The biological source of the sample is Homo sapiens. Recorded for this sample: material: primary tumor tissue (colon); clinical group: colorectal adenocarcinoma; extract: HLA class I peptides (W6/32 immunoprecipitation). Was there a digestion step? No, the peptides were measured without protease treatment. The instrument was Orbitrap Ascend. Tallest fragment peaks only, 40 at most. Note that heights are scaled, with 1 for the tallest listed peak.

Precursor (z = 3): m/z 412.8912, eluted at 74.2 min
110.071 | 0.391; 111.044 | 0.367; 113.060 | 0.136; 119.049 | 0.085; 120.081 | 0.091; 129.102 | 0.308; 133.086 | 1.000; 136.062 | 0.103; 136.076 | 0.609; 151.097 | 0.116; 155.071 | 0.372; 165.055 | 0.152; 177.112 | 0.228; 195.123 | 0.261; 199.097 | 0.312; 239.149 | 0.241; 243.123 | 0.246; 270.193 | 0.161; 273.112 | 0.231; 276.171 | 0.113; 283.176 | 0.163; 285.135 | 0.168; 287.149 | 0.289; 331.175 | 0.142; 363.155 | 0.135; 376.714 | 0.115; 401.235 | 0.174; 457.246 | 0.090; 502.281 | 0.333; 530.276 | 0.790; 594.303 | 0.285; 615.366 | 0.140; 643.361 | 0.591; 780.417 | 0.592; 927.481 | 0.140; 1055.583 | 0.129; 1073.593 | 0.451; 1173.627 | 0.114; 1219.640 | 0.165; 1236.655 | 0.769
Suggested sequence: RLMELHFKY
Estimated confidence: high
Mods: none | Calculated mass: 1235.6485 Da | Matched intensity: 47% | Bonds covered: 7 of 8 | Order taken from the database: R1-L2
Interpreted peaks: 110.071 (imm. H), 120.081 (imm. F), 136.076 (imm. Y), 270.193 (b_2), 401.235 (b_3), 457.246 (y_3), 502.281 (a_4), 530.276 (b_4), 594.303 (y_4), 615.366 (a_5), 643.361 (b_5), 780.417 (b_6), 927.481 (b_7), 1055.583 (b_8), 1236.655 (precursor)